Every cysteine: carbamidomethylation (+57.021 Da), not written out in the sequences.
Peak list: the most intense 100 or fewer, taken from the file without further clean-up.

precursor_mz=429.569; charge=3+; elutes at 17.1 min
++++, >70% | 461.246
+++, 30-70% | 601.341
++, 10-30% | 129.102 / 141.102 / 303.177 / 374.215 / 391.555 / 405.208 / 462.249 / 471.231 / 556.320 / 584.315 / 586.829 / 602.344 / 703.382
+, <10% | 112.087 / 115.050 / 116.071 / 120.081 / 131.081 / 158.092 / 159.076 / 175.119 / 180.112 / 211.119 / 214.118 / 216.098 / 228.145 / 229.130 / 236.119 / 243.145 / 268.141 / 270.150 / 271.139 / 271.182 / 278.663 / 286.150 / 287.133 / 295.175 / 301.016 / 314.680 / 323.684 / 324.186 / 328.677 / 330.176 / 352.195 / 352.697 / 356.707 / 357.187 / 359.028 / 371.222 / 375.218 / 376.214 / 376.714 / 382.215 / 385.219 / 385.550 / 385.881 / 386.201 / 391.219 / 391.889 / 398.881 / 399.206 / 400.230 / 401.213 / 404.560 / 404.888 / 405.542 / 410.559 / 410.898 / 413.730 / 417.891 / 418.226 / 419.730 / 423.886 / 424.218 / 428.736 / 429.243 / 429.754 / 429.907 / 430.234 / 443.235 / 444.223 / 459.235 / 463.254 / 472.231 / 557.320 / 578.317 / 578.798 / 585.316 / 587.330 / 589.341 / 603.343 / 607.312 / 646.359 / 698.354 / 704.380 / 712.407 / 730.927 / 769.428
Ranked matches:
1. ARENIK[GG]SAGAR [99%]
Calculated monoisotopic mass: 1285.6851 Da
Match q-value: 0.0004
Protein: Receptor-interacting serine/threonine-protein kinase 1 (Ripk1, Q60855)
Protein positions: 424-434
Species: Mus musculus
Measured neutral mass: 1285.685 Da
Residues the ladder does not order: A1-R2, G9-A10
Ion assignments: 112.087 is imm R-17; 131.081 is int(SA-28); 158.092 is y1-17; 159.076 is int(SA); 175.119 is y1; 211.119 is b2-17; 216.098 is int(SAG); 228.145 is b2; 229.130 is y2-17; 236.119 is b4^2; 286.150 is y3-17; 287.133 is int(SAGA); 303.177 is y3; 330.176 is int(K[GG]S); 352.195 is y6^2; 352.697 is y6^2 iso1; 357.187 is b3; 374.215 is y4; 375.218 is y4 iso1; 401.213 is int(K[GG]SA); 413.730 is b6^2; 443.235 is y5-18; 444.223 is y5-17; 461.246 is y5; 462.249 is y5 iso1; 463.254 is y5 iso2; 471.231 is b4; 472.231 is b4 iso1; 556.320 is a5; 557.320 is a5 iso1; 584.315 is b5; 585.316 is b5 iso1; 703.382 is y6; 704.380 is y6 iso1

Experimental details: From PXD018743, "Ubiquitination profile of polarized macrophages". Sampled organism(s): Mus musculus. Recorded for this sample: material: macrophages; treatment: lipopolysaccharide; extract: K-ε-GG ubiquitin remnant peptide enrichment. enzyme=trypsin. Instrument used: Q Exactive. Fragmentation used: HCD.